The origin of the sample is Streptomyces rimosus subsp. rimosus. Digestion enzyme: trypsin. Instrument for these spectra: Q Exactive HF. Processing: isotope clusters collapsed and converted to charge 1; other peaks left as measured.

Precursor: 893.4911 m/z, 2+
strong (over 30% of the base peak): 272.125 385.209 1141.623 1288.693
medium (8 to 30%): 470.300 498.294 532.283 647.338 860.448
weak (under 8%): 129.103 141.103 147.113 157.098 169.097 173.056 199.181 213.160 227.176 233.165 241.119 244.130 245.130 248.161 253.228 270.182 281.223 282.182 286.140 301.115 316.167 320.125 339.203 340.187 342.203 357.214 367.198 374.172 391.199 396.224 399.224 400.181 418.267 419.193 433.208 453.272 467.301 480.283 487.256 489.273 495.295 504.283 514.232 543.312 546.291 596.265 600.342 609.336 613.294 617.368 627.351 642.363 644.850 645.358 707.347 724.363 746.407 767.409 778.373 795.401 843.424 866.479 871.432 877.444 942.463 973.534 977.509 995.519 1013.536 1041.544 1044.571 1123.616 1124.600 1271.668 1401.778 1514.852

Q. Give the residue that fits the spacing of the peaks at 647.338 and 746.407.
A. The residue matching the gap of 99.069 is valine (V), residue mass 99.068.

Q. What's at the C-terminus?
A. Lysine, i.e. K.

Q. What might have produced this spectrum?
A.
#1 DGVLLFPAINVNDAVTK | 99%

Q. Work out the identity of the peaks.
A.
* 129.103 = y1-18
* 141.103 = int(PA-28)
* 147.113 = y1
* 157.098 = int(GV)
* 169.097 = int(PA)
* 173.056 = b2
* 199.181 = int(LL-28)
* 213.160 = int(VL)
* 227.176 = int(LL)
* 244.130 = a3
* 245.130 = int(FP)
* 248.161 = y2
* 270.182 = int(GVL)
* 272.125 = b3
* 282.182 = int(PAI)
* 286.140 = int(DAV)
* 301.115 = int(NDA)
* 316.167 = int(FPA)
* 357.214 = a4
* 367.198 = b4-18
* 385.209 = b4
* 396.224 = int(PAIN)
* 400.181 = int(VNDA)
* 418.267 = y4
* 470.300 = a5
* 480.283 = b5-18
* 495.295 = int(PAINV)
* 498.294 = b5
* 609.336 = int(PAINVN)
* 617.368 = a6
* 627.351 = b6-18
* 644.850 = y12^2
* 645.358 = b6
* 647.338 = y6
* 746.407 = y7
* 843.424 = y8-17
* 860.448 = y8
* 973.534 = y9
* 1044.571 = y10
* 1123.616 = y11-18
* 1124.600 = y11-17
* 1141.623 = y11
* 1271.668 = y12-17
* 1288.693 = y12
* 1401.778 = y13
* 1514.852 = y14

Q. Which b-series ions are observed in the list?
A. b2, b3, b4, b5 and b6.